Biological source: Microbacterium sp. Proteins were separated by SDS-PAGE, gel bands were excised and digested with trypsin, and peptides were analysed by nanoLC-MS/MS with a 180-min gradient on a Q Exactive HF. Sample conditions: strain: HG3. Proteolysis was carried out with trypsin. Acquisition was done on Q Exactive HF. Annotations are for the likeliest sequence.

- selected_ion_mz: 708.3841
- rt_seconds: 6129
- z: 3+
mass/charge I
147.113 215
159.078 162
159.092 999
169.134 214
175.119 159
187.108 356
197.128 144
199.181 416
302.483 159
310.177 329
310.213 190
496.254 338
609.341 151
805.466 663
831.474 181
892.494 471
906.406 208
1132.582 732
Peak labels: y1 +K 147.113, y2 +Y 310.177, y3 +W 496.254, y4 +L 609.341, y6 +PV 805.466, y7 +S 892.494, b7 831.474, b9 +WD 1132.582, a2 199.181, internal PV-CO 169.134, internal VS 187.108, internal PV 197.128, internal PVL 310.213, imm W 159.092
Peptide call: ILDRLYGWDVSPVLWYK - near certain, 99%
PTMs: none
Theoretical neutral mass: 2122.1251 Da
Precursor error: +2.5 ppm